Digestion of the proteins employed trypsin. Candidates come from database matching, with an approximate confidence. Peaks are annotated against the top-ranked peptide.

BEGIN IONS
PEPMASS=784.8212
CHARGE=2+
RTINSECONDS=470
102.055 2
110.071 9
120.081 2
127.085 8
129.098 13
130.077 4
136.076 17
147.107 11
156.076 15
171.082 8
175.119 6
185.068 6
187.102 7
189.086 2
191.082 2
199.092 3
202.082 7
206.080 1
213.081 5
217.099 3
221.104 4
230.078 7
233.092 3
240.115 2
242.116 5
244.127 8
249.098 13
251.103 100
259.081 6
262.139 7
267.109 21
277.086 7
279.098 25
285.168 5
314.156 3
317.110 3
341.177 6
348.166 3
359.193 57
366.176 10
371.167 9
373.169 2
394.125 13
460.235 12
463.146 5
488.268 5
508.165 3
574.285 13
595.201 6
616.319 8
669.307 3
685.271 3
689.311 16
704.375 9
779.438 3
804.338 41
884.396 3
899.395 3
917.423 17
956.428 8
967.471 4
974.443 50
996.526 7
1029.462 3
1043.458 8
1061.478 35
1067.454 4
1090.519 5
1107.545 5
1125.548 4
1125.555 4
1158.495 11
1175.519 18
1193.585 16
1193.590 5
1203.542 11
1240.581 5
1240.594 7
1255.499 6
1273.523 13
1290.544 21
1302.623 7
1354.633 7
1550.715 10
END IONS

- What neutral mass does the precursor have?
  By the relation M = (m/z − 1.00728) × 2, M is 1567.628 Da.

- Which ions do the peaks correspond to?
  [(251.103, "a2"), (359.193, "y3"), (974.443, "y9"), (804.338, "y7"), (1061.478, "y10"), (279.098, "b2"), (1290.544, "y12"), (1175.519, "y11"), (917.423, "y8"), (136.076, "imm(Y)"), (689.311, "y6"), (1273.523, "y12-NH3"), (394.125, "b3"), (574.285, "y5"), (1158.495, "y11-NH3"), (244.127, "y2-H2O"), (956.428, "y9-H2O"), (1043.458, "y10-H2O"), (262.139, "y2"), (230.078, "internal DN"), (202.082, "internal NS"), (595.201, "b5"), (317.110, "internal DNS"), (508.165, "b4"), (373.169, "internal SGLD")]

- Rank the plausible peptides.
  DYDNSGLDDNTPDK [0.99]